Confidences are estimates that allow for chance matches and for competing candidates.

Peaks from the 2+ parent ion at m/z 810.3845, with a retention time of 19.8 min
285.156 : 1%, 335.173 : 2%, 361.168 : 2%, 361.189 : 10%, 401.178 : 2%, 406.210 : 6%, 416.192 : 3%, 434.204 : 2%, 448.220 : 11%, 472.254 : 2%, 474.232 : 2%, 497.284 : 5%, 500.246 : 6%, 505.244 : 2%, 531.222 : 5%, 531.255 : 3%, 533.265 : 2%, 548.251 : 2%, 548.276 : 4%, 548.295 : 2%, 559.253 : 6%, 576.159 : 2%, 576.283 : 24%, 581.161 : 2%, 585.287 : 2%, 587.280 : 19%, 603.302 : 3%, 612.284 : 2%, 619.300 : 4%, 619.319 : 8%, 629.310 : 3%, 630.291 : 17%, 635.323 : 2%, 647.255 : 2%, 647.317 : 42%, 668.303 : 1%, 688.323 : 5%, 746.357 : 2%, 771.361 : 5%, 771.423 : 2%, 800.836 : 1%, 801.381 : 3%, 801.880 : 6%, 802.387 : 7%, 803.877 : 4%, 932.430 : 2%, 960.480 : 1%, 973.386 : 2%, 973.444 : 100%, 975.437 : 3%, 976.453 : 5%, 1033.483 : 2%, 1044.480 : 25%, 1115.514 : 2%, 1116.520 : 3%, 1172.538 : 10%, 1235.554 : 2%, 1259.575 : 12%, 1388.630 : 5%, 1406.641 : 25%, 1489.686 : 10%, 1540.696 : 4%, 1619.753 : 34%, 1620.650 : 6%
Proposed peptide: NVFSGAAPMGTPDAER
Probability correct: 0.99
Modifications: none; Calculated monoisotopic mass: 1618.7410 Da; Error: +8.3 ppm; Bonds covered: 8 of 15; Measured neutral mass: 1618.754 Da; Stretches of unproven order: N1-V2, P8-G10, P12-R16
Ion assignments: 361.189 = b3; 448.220 = b4; 505.244 = b5; 559.253 = b6-NH3; 576.283 = b6; 587.280 = y5; 619.319 = a7; 629.310 = b7-H2O; 630.291 = y13++; 647.317 = b7; 688.323 = y6; 801.381 = p-H2O++; 932.430 = b10; 973.444 = y9; 1033.483 = b11; 1044.480 = y10; 1115.514 = y11; 1116.520 = y11 M+1; 1172.538 = y12; 1259.575 = y13; 1388.630 = y14-H2O; 1406.641 = y14; 1619.753 = p

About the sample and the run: Proteolytic enzyme: trypsin. Measurements were performed with timsTOF Pro as the instrument.